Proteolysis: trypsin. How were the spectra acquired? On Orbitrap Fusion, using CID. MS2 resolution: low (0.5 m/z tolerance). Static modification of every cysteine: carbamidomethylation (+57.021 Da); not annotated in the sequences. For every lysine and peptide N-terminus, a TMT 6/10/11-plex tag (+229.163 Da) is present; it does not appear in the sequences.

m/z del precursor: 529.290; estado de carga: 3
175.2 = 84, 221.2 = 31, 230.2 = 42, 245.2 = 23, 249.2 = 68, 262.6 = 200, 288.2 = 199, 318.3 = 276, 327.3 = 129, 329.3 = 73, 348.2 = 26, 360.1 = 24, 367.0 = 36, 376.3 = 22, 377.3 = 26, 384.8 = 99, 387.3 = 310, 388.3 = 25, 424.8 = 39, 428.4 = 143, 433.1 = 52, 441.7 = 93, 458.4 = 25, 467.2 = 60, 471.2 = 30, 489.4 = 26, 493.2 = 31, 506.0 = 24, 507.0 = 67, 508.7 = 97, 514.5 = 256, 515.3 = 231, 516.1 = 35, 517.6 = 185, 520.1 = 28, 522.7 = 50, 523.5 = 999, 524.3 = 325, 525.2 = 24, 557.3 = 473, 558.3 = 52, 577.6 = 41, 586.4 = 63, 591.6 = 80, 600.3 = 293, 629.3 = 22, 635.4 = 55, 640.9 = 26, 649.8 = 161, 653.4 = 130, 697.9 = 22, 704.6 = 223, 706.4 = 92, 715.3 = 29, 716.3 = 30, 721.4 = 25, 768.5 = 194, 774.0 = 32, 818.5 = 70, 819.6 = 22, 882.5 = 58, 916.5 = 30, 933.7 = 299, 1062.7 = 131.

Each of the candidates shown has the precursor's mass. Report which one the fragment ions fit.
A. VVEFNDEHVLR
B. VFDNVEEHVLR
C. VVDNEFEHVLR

A
How many b and y ions does each candidate match? 23 for A, 16 for B and 16 for C.

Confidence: secure, 99%
Ion assignments: 175.2: y1 | 288.2: y2 | 387.3: y3 | 524.3: y4 | 262.6: y4 2+ | 653.4: y5 | 327.3: y5 2+ | 768.5: y6 | 384.8: y6 2+ | 882.5: y7 | 441.7: y7 2+ | 629.3: y10 2+ | 329.3: b1 | 428.4: b2 | 557.3: b3 | 704.6: b4 | 818.5: b5 | 933.7: b6 | 1062.7: b7 | 600.3: b8 2+ | 649.8: b9 2+ | 706.4: b10 2+ | 635.4: y5-H2O | 318.3: y5-H2O 2+ | 916.5: b6-NH3 | 591.6: b8-H2O 2+ | 523.5: p-H2O 3+ | 388.3: y3 M+1 | 525.2: y4 M+1 | 558.3: b3 M+1 | 819.6: b5 M+1